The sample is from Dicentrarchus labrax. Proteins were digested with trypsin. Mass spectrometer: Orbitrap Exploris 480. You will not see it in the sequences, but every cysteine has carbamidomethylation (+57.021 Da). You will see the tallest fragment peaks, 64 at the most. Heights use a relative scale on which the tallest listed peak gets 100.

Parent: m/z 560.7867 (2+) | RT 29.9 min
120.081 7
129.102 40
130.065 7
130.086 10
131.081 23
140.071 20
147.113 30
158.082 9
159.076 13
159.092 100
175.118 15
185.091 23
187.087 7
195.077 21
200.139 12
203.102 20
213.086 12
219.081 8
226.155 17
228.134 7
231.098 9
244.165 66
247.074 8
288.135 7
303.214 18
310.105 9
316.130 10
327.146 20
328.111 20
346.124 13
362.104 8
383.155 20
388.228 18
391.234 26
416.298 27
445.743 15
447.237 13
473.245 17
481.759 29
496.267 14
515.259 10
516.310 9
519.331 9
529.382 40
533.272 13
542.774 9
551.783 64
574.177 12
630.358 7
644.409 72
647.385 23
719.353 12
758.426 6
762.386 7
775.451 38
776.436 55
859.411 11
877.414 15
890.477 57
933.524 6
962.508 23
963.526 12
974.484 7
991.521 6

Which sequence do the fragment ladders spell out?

The precursor, m/z 560.7867 with charge state 2+, has neutral mass 1119.559 Da.

y series, reading in from the C-terminus, initial value water plus a proton (19.018):
y1 147.113: +128.095 = K
y2 303.214: +156.101 = R
y3 416.298: +113.084 = L/I
y4 529.382: +113.084 = L/I
y5 644.409: +115.027 = D
y6 775.451: +131.042 = M
y7 890.477: +115.026 = D
y8 991.521: +101.044 = T
Between the last y ion and the whole peptide (MH+): 129.05 = E

b series, reading in from the N-terminus, initial value a proton (1.007):
b2 231.098: +230.091 = a gap that fits E + T, or M + V (order open)
b3 346.124: +115.026 = D

The matching sequence is ETDMDIIRK, which has a calculated mass of 1119.559 Da. The steps do not tell L from I, so the letters chosen there are not shown by the ladders.

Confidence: 0.99
Peak assignments:
y1-H2O 129.102
y1-NH3 130.086
y1 147.113
a2 203.102
b2-H2O 213.086
b2 231.098
y2 303.214
b3-H2O 328.111
b3 346.124
int DMD 362.104
y6^2 388.228
y3 416.298
y7^2 445.743
int MDII 473.245
y8^2 496.267
y4 529.382
parent-H2O^2 551.783
b5-H2O 574.177
y5 644.409
y6-NH3 758.426
y6 775.451
y7 890.477
y8 991.521